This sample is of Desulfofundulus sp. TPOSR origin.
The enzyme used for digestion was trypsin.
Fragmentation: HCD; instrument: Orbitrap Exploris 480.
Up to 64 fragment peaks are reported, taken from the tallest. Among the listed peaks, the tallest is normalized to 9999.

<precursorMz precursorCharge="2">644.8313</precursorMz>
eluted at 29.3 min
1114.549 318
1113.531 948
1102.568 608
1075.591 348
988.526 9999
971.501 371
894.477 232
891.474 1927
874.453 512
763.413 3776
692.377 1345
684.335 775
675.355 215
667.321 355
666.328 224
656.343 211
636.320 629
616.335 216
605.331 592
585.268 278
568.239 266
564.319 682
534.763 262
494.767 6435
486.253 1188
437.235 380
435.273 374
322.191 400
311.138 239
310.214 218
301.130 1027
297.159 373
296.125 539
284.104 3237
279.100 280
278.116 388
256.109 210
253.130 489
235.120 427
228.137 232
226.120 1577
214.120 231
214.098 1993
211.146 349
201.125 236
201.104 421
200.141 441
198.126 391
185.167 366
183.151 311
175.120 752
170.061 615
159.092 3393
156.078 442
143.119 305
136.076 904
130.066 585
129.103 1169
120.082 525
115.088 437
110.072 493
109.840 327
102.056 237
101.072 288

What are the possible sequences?
WNPQAQELFR
ID confidence: 99%
Could also be: none

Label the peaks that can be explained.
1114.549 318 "?"
1113.531 948 "?"
1102.568 608 "y9"
1075.591 348 "?"
988.526 9999 "y8"
971.501 371 "y8-NH3"
894.477 232 "?"
891.474 1927 "y7"
874.453 512 "y7-NH3"
763.413 3776 "y6"
692.377 1345 "y5"
684.335 775 "?"
675.355 215 "y5-NH3"
667.321 355 "?"
666.328 224 "?"
656.343 211 "?"
636.320 629 "parent-NH3++"
616.335 216 "?"
605.331 592 "?"
585.268 278 "?"
568.239 266 "?"
564.319 682 "y4"
534.763 262 "?"
494.767 6435 "y8++"
486.253 1188 "y8-NH3++"
437.235 380 "y7-H2O++"
435.273 374 "y3"
322.191 400 "y2"
311.138 239 "?"
310.214 218 "?"
301.130 1027 "b2"
297.159 373 "int. PQA"
296.125 539 "?"
284.104 3237 "b2-NH3"
279.100 280 "?"
278.116 388 "?"
256.109 210 "?"
253.130 489 "?"
235.120 427 "?"
228.137 232 "?"
226.120 1577 "int. PQ"
214.120 231 "?"
214.098 1993 "?"
211.146 349 "?"
201.125 236 "?"
201.104 421 "?"
200.141 441 "?"
198.126 391 "int. PQ-CO"
185.167 366 "?"
183.151 311 "?"
175.120 752 "y1"
170.061 615 "?"
159.092 3393 "imm W"
156.078 442 "?"
143.119 305 "?"
136.076 904 "?"
130.066 585 "?"
129.103 1169 "?"
120.082 525 "imm F"
115.088 437 "?"
110.072 493 "?"
109.840 327 "?"
102.056 237 "imm E"
101.072 288 "imm Q"

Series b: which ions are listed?
b2.